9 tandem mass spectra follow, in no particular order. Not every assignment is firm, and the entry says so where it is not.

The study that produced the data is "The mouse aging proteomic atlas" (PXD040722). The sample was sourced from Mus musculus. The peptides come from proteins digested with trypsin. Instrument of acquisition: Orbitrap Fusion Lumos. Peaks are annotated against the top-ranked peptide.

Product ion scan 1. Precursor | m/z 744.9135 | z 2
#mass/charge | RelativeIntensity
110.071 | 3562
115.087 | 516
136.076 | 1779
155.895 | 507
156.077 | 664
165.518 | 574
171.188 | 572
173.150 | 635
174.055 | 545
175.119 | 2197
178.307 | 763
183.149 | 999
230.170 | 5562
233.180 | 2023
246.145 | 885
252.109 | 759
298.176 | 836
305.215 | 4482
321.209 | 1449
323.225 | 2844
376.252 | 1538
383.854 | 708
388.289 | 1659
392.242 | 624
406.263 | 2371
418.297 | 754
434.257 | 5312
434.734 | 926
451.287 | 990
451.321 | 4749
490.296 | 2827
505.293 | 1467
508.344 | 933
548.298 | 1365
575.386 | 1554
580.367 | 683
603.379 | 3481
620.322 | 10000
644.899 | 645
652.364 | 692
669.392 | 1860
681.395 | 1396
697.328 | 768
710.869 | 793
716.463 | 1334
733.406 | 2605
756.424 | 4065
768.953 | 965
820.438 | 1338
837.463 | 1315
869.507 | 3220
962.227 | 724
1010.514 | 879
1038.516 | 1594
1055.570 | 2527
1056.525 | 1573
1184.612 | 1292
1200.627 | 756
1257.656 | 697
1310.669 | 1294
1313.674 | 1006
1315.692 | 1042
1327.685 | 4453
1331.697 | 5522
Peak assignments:
451.32  y1
669.39  y2
756.42  y3
869.51  y4
1055.57  y6
434.26  b1
505.29  b2
620.32  b3
733.41  b4
820.44  b5
1038.52  b6
652.36  y2-NH3
406.26  a1
1010.51  a6
305.22  tag ion
Top candidate: [+304.2071]-EADLSW[+31.9898]K[+304.2071]
Confidence: 90%

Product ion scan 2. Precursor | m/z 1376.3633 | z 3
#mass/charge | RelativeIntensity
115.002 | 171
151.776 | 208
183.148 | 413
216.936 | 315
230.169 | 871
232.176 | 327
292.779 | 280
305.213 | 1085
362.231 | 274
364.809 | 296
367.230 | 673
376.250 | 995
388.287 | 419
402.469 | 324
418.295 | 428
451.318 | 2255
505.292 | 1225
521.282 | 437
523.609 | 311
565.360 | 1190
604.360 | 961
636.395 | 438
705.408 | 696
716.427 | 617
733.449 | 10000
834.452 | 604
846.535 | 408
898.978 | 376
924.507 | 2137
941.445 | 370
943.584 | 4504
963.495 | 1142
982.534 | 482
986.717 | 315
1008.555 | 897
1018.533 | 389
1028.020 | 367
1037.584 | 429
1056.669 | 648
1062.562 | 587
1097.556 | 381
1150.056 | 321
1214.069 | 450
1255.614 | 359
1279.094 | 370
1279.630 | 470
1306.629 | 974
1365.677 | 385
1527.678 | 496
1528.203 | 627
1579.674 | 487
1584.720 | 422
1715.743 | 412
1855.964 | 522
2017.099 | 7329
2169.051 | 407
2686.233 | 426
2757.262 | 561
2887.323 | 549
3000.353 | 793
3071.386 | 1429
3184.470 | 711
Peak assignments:
451.32  y1
565.36  y2
636.40  y3
733.45  y4
367.23  y4²⁺
846.54  y5
943.58  y6
1056.67  y7
376.25  b1
505.29  b2
604.36  b3
705.41  b4
834.45  b5
963.50  b6
1062.56  b7
1306.63  b9
2169.05  b14
1214.07  b16²⁺
716.43  y4-NH3
1028.02  y16-H2O²⁺
305.21  tag ion
Top candidate: [+304.2071]-AEVTEEVEDGK[+304.2071]EEDEEEEAENALPIPANK[+304.2071] via the M+1 peak
Confidence: 90%
Other possibilities: [+304.2071]-AEVTEEVEDGK[+304.2071]EEDEEEEAEN[+0.9840]ALPIPANK[+304.2071] (10%)

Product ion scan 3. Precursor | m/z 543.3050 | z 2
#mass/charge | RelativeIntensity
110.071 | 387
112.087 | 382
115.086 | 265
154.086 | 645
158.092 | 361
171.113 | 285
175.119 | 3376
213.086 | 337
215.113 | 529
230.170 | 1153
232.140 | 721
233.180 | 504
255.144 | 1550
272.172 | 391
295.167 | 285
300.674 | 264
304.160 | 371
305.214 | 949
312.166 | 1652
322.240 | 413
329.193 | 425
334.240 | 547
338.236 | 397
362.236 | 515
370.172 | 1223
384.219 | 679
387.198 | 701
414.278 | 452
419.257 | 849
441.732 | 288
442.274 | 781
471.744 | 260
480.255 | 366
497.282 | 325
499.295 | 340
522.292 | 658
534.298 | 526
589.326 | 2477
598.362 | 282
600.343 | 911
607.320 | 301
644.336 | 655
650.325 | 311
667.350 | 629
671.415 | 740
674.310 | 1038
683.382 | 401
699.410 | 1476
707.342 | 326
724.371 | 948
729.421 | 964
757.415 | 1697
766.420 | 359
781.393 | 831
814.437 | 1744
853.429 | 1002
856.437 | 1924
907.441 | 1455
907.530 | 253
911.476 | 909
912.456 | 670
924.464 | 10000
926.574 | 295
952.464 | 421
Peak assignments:
175.12  y1
272.17  y2
329.19  y3
497.28  y5
667.35  y7
724.37  y8
362.24  b1
419.26  b2
589.33  b4
757.42  b6
814.44  b7
158.09  y1-NH3
255.14  y2-NH3
312.17  y3-NH3
480.26  y5-NH3
650.33  y7-NH3
707.34  y8-NH3
334.24  a1
729.42  a6
534.30  precursor-H2O²⁺
112.09  imm R-NH3
305.21  tag ion
Top candidate: [+304.2071]-GGP[+15.9949]GPAGPR
Confidence: 75%

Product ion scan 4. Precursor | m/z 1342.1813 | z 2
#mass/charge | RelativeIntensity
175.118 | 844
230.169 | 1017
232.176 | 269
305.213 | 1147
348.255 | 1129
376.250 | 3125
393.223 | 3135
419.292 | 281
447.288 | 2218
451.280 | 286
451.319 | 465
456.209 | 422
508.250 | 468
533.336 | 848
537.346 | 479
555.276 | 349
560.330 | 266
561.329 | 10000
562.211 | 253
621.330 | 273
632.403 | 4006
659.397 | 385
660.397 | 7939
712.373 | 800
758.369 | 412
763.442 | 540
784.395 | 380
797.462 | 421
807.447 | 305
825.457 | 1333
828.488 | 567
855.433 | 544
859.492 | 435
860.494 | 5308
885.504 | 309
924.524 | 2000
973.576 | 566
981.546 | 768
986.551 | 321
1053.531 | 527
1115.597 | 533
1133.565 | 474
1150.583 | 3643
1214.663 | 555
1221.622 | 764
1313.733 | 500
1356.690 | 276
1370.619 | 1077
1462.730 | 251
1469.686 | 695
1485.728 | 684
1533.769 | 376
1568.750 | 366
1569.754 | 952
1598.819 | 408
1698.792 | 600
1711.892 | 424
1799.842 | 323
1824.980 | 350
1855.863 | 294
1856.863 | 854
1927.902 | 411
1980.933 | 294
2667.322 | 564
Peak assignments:
175.12  y1
393.22  y3
508.25  y4
621.33  y5
784.40  y6
855.43  y7
1053.53  y9
1150.58  y10
1221.62  y11
1370.62  y12
1469.69  y13
1568.75  y14
1855.86  y17
376.25  b1
447.29  b2
561.33  b3
660.40  b4
828.49  b6
885.50  b7
986.55  b8
1115.60  b9
1214.66  b10
1313.73  b11
1462.73  b12
1533.77  b13
1133.57  y10-NH3
348.26  a1
419.29  a2
533.34  a3
632.40  a4
456.21  internal PAGTE
555.28  internal PAGTEV
305.21  tag ion
Top candidate: [+304.2071]-AANVPAGTEVVC[+45.9877]APPTAYIDFAR
Confidence: 90%

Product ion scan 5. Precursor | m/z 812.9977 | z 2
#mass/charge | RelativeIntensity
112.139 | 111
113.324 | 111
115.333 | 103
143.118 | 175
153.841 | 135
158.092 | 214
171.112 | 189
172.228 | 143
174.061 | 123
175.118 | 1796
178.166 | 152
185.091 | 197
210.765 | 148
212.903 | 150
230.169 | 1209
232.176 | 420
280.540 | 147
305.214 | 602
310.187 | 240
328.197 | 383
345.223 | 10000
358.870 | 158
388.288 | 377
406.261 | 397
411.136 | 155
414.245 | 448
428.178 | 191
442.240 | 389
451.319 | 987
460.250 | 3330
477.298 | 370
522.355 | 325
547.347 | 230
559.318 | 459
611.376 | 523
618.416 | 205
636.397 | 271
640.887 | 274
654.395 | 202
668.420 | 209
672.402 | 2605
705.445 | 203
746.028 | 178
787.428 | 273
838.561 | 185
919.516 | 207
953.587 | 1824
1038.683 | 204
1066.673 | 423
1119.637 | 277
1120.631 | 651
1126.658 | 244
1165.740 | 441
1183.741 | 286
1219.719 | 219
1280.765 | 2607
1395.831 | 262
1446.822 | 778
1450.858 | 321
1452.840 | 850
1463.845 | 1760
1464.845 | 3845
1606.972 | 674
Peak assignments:
175.12  y1
345.22  y3
460.25  y4
559.32  y5
672.40  y6
787.43  y7
1219.72  y8
406.26  b1
838.56  b2
953.59  b3
1066.67  b4
1165.74  b5
1280.77  b6
640.89  b6²⁺
1450.86  b8
158.09  y1-NH3
328.20  y3-NH3
442.24  y4-H2O
1038.68  a4
143.12  internal GL-CO
171.11  internal GL
305.21  tag ion
Top candidate: [+304.2071]-TK[+304.2071]DIVN[+0.9840]GLR
Confidence: 99%

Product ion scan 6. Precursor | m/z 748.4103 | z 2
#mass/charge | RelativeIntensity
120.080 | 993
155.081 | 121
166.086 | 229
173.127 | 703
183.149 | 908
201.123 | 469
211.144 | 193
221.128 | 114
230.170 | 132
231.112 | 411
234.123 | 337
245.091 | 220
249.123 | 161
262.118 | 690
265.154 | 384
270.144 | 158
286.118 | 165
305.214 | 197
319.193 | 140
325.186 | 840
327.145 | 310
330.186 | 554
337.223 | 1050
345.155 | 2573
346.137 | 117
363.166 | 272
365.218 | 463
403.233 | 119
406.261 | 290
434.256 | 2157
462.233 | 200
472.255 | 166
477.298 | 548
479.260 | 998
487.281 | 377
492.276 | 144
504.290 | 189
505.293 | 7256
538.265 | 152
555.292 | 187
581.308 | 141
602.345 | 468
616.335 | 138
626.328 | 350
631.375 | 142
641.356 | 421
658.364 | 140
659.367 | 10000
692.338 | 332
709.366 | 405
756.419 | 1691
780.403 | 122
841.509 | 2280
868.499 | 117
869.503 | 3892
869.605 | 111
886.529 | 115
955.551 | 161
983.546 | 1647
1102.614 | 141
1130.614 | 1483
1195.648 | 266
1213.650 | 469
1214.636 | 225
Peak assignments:
166.09  y1
265.15  y2
434.26  b1
505.29  b2
602.35  b3
659.37  b4
756.42  b5
869.50  b6
983.55  b7
1130.61  b8
487.28  b2-H2O
641.36  b4-H2O
1213.65  b9-H2O
1214.64  b9-NH3
406.26  a1
477.30  a2
631.38  a4
841.51  a6
955.55  a7
1102.61  a8
155.08  internal PG
173.13  internal TV-CO
183.15  internal PI-CO
201.12  internal TV
211.14  internal PI
221.13  internal FT-CO
231.11  internal FT-H2O
234.12  internal NF-CO
249.12  internal FT
262.12  internal NF
325.19  internal PIN
345.16  internal NFT-H2O
363.17  internal NFT
365.22  internal PGPI
462.23  internal NFTV
472.26  internal PINF
479.26  internal PGPIN
626.33  internal PGPINF
120.08  imm F
305.21  tag ion
Top candidate: [+304.2071]-EAPGPINFTVF
Confidence: 99%

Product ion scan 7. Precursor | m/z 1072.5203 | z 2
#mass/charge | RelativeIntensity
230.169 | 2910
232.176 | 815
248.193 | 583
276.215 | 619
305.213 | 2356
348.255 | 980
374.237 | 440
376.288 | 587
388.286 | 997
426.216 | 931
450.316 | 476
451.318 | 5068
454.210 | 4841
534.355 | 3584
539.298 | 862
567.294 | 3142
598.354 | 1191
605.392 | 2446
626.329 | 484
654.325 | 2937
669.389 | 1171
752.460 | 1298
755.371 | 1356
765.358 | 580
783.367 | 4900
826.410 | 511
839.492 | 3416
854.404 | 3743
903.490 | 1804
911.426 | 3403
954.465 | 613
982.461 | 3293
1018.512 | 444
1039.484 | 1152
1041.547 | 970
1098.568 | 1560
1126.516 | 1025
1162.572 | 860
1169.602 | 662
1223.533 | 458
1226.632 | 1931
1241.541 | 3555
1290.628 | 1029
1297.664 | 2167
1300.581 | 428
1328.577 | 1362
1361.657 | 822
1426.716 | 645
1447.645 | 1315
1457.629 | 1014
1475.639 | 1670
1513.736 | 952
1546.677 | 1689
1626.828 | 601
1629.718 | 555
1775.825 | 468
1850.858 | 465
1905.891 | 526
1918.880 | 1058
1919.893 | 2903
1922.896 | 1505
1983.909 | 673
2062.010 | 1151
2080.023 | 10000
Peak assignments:
451.32  y1
598.35  y2
669.39  y3
903.49  y5
1018.51  y6
1162.57  y8
1290.63  y10
1361.66  y11
454.21  b1
567.29  b2
654.33  b3
783.37  b4
854.40  b5
911.43  b6
982.46  b7
1039.48  b8
1126.52  b9
1241.54  b10
1328.58  b11
1475.64  b12
1546.68  b13
534.36  y2-CH4SO
605.39  y3-CH4SO
752.46  y4-CH4SO
839.49  y5-CH4SO
1041.55  y7-CH4SO
1098.57  y8-CH4SO
1169.60  y9-CH4SO
1226.63  y10-CH4SO
1297.66  y11-CH4SO
1426.72  y12-CH4SO
1513.74  y13-CH4SO
1626.83  y14-CH4SO
765.36  b4-H2O
1223.53  b10-H2O
1457.63  b12-H2O
1629.72  b14-CH4SO
426.22  a1
539.30  a2
626.33  a3
755.37  a4
826.41  a5
954.47  a7
1300.58  a11
1447.65  a12
305.21  tag ion
Top candidate: [+304.2071]-C[+45.9877]LSEAGAGSDSFAM[+15.9949]K[+304.2071]
Confidence: 90%

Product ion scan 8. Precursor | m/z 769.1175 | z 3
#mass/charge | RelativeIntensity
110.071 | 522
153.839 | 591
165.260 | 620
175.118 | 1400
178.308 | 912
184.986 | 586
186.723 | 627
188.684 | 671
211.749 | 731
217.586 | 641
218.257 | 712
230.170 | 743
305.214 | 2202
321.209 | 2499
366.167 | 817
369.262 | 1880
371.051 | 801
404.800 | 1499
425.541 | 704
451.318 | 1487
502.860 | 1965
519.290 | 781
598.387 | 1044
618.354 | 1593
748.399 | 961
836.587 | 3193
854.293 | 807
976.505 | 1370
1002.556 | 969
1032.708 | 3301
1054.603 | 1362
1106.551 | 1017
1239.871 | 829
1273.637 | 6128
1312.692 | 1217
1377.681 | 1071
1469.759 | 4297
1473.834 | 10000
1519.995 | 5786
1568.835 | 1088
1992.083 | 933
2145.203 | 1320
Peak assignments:
175.12  y1
519.29  y5
618.35  y6
976.51  y9
1273.64  y12
1469.76  y14
1568.84  y15
369.26  b1²⁺
836.59  b2
1032.71  b4
305.21  tag ion
Top candidate: [+304.2071]-K[+304.2071]VPVPAETQEVAVSSR
Confidence: 90%

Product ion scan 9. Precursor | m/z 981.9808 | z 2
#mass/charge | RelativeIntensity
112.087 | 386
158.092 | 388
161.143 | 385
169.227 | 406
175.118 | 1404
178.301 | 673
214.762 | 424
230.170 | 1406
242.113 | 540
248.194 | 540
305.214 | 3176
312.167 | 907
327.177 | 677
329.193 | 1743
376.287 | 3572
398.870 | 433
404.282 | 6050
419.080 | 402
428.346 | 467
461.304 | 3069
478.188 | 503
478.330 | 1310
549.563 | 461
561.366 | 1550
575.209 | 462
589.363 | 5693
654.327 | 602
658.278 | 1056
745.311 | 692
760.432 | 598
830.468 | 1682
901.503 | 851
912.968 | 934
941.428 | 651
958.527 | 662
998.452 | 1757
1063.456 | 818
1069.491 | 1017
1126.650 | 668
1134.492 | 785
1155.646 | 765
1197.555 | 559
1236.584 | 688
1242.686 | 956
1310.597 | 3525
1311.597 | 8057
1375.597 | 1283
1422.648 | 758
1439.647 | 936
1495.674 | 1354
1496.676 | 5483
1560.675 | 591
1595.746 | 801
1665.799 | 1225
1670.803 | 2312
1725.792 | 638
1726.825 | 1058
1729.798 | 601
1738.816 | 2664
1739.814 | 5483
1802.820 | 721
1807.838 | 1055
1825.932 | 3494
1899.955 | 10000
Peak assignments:
175.12  y1
329.19  y3
478.19  y4
404.28  b1
461.30  b2
589.36  b3
830.47  b6
901.50  b7
958.53  b8
158.09  y1-NH3
312.17  y3-NH3
658.28  y6-CH4SO
745.31  y7-CH4SO
941.43  y9-CH4SO
998.45  y10-CH4SO
1069.49  y11-CH4SO
1197.56  y13-CH4SO
1310.60  y14-CH4SO
1495.67  y16-CH4SO
376.29  a1
561.37  a3
242.11  internal P[+15.9949]GA
112.09  imm R-NH3
305.21  tag ion
Top candidate: [+304.2071]-VGQP[+15.9949]GAAGPVSPM[+15.9949]C[+45.9877]PGR
Confidence: 25%
Other possibilities: [+304.2071]-VGQP[+15.9949]GAAGP[+15.9949]VSPMC[+45.9877]PGR (5%); [+304.2071]-VGQP[+15.9949]GAAGPVSP[+15.9949]MC[+45.9877]PGR (5%)